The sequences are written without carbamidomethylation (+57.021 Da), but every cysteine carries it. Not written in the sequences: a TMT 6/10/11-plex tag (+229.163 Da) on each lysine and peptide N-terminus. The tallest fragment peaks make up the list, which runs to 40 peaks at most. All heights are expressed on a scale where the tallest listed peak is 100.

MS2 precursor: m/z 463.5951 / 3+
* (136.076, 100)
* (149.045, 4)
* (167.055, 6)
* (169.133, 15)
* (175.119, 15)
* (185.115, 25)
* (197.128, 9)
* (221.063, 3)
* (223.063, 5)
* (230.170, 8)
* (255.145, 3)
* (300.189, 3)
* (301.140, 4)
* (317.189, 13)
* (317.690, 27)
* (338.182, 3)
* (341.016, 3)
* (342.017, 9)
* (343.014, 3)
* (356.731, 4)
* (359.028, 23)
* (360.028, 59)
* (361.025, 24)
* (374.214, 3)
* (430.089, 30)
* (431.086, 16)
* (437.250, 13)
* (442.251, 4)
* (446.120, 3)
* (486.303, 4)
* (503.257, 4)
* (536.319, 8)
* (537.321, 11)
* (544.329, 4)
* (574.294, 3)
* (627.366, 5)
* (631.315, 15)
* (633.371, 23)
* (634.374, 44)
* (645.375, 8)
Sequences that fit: {"SVAGTIGAEQAR": "highly likely, 90%"}
PTMs: only the fixed ones; Elemental formula: C55[13C]4H102N17[15N]O20; Calculated mass: 1387.7622 Da; Intensity explained: 12%; Backbone bonds with an ion: 7 of 11; Residues the ladder does not order: S1-G4, Q10-A11
Assignments:
m/z 175.119: y1
m/z 230.170: intact tag
m/z 374.214: y3
m/z 503.257: y4
m/z 544.329: b4
m/z 574.294: y5
m/z 627.366: b5-H2O
m/z 631.315: y6
m/z 645.375: b5

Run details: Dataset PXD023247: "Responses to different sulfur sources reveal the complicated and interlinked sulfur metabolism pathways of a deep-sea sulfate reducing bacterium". Organism of origin: Oceanidesulfovibrio marinus. Sample conditions: run type: fraction series; strain: CS1; material: cells. Digestion enzyme: trypsin. Instrument: Q Exactive Plus, HCD.